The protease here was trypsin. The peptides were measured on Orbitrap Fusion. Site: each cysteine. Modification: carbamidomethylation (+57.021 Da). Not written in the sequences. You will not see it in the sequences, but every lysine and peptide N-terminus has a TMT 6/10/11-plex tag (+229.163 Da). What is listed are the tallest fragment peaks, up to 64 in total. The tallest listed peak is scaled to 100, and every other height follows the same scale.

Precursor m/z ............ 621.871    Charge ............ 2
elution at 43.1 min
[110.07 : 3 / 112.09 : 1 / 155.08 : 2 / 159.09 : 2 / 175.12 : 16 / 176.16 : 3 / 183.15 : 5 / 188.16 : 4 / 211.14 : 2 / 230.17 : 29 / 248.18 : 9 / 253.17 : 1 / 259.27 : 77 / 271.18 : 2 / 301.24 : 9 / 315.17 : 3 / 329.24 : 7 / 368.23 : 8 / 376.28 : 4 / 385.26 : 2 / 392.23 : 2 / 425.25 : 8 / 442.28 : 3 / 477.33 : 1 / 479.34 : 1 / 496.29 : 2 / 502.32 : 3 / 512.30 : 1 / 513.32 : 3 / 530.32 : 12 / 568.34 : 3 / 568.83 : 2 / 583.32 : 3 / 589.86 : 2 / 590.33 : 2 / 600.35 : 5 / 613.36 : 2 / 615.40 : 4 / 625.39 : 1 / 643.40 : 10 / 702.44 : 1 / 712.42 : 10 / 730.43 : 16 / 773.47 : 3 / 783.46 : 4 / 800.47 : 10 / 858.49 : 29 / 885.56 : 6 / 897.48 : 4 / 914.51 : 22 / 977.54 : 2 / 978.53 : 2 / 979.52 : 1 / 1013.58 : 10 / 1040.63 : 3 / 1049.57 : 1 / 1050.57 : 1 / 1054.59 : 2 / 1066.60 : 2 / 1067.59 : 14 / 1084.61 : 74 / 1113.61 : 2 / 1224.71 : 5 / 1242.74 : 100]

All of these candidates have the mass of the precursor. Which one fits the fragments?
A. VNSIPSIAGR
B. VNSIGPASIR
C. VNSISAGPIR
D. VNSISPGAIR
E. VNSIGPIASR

Choice C (VNSISAGPIR). The b and y ion matches total 7 for A, 7 for B, 12 for C, 9 for D and 7 for E.

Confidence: confident
Labelled peaks:
* 175.12 = y1
* 385.26 = y3
* 442.28 = y4
* 513.32 = y5
* 600.35 = y6
* 800.47 = y8
* 914.51 = y9
* 329.24 = b1
* 530.32 = b3
* 643.40 = b4
* 730.43 = b5
* 858.49 = b7
* 271.18 = y2-17
* 368.23 = y3-17
* 425.25 = y4-17
* 496.29 = y5-17
* 583.32 = y6-17
* 897.48 = y9-17
* 512.30 = b3-18
* 625.39 = b4-18
* 712.42 = b5-18
* 783.46 = b6-18
* 301.24 = a1
* 502.32 = a3
* 615.40 = a4
* 702.44 = a5
* 613.36 = precursor-17(2+)
* 1242.74 = precursor
* 315.17 = int(NSI)
* 112.09 = imm R-17
* 230.17 = intact tag